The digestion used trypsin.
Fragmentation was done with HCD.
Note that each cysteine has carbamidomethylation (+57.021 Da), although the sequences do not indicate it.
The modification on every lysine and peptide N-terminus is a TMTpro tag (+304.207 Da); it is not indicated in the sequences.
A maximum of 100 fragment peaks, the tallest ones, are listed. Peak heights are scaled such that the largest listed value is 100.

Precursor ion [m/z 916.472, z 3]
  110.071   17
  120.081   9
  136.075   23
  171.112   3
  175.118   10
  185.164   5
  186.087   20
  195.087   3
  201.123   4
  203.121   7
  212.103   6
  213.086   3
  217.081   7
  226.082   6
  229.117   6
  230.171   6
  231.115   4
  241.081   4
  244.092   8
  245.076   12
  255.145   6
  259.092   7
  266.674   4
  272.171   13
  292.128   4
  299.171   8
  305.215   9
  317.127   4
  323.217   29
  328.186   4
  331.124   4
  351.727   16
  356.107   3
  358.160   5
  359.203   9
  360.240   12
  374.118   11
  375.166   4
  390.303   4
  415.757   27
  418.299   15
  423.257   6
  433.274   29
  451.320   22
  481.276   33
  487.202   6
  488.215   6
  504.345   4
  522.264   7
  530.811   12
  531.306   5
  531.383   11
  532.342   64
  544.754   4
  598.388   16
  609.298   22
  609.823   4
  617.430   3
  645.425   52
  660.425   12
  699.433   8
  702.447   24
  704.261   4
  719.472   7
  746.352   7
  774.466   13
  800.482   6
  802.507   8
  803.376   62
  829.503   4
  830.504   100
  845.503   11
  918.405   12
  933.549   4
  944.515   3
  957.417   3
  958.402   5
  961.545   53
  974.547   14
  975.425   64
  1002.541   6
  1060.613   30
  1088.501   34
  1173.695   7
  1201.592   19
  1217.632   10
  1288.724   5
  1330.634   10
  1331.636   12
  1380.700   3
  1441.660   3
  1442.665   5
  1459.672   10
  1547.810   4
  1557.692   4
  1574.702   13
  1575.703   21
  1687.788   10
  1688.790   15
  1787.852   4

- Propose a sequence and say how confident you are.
  QVLGQMVIDEELLGDGHSYSPR
ID confidence: near certain, 99%

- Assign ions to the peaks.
  110.071 = Imm-H, 136.075 = Imm-Y, 171.112 = int LG, 175.118 = y1, 186.087 = int GQ, 195.087 = int GH, 201.123 = int ID-CO, 203.121 = int MV-CO, 217.081 = int DE-CO, 229.117 = int ID, 231.115 = int MV, 241.081 = int EE-H2O, 245.076 = int DE, 255.145 = y2-NH3, 259.092 = int EE, 272.171 = y2, 299.171 = int LGQ, 305.215 = intact tag, 317.127 = int GQM, 328.186 = int VID, 356.107 = int DEE-H2O, 358.160 = int IDE, 359.203 = y3, 374.118 = int DEE, 433.274 = b1, 487.202 = int IDEE, 488.215 = y9++, 504.345 = a2, 522.264 = y4, 532.342 = b2, 544.754 = y10++, 609.298 = y5, 617.430 = a3, 645.425 = b3, 702.447 = b4, 746.352 = y6, 802.507 = a5, 803.376 = y7, 830.504 = b5, 918.405 = y8, 933.549 = a6, 944.515 = b6-NH3, 957.417 = y9-H2O, 958.402 = y9-NH3, 961.545 = b6, 975.425 = y9, 1060.613 = b7, 1088.501 = y10, 1173.695 = b8, 1201.592 = y11, 1288.724 = b9, 1330.634 = y12, 1331.636 = y12 isotope, 1441.660 = y13-H2O, 1442.665 = y13-H2O isotope, 1459.672 = y13, 1574.702 = y14, 1575.703 = y14 isotope, 1687.788 = y15, 1688.790 = y15 isotope

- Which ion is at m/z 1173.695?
  The peak at m/z 1173.695 is the ion b8, which here means the first 8 residues (QVLGQMVI), charge 1+.